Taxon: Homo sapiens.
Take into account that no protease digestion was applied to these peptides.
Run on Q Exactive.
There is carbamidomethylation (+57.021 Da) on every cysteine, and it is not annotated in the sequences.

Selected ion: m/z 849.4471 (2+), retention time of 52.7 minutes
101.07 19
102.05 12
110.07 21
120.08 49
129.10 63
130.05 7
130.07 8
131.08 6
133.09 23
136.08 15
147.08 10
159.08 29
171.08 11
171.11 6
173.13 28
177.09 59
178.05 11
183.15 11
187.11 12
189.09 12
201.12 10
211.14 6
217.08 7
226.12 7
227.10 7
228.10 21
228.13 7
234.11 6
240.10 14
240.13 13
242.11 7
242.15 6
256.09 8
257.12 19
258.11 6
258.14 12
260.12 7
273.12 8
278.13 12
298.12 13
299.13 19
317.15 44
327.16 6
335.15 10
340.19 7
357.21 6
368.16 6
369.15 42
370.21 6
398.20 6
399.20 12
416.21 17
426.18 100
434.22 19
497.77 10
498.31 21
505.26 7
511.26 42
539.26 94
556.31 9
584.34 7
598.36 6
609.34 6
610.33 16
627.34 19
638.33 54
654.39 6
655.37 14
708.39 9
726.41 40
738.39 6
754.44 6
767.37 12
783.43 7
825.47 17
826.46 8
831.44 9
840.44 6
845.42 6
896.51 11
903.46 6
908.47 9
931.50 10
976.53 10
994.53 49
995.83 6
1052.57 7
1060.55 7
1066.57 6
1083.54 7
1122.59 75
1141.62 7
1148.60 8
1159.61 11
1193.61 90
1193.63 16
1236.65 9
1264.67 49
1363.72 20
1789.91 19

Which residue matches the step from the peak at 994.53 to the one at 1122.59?
The gap is 128.06, which matches glutamine (Q), residue mass 128.06.

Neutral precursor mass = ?
It comes to 1696.880 Da, via (m/z − 1.00728) × 2.

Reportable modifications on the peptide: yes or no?
Yes, it is modified: cyclisation to pyroglutamate on the N-terminus.

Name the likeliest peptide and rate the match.
1. (-17.03)-QWAGLVEKVQAAVGTSA | confident, 99%

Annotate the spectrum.
101.07 Q immonium, 102.05 E immonium, 159.08 y_2-H2O, 171.08 int. TS-H2O, 171.11 int. GL, 177.09 y_2, 189.09 int. TS, 228.13 int. VQ, 240.13 int. EK-H2O, 242.15 int. AGL, 258.14 int. EK, 260.12 y_3-H2O, 278.13 y_3, 298.12 b_2, 317.15 y_4-H2O, 335.15 y_4, 357.21 int. VEK, 369.15 b_3, 370.21 int. VQAA, 416.21 y_5-H2O, 426.18 b_4, 434.22 y_5, 497.77 b_9++, 505.26 y_6, 511.26 a_5, 539.26 b_5, 610.33 a_6, 638.33 b_6, 767.37 b_7, 840.44 precursor-H2O++, 976.53 b_9-H2O, 994.53 b_9, 1060.55 y_11, 1122.59 b_10, 1141.62 y_12-H2O, 1159.61 y_12, 1193.63 b_11, 1264.67 b_12, 1363.72 b_13

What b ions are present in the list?
b2, b3, b4, b5, b6, b7, b9, b10, b11, b12 and b13.

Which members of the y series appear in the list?
y2, y3, y4, y5, y6, y11 and y12.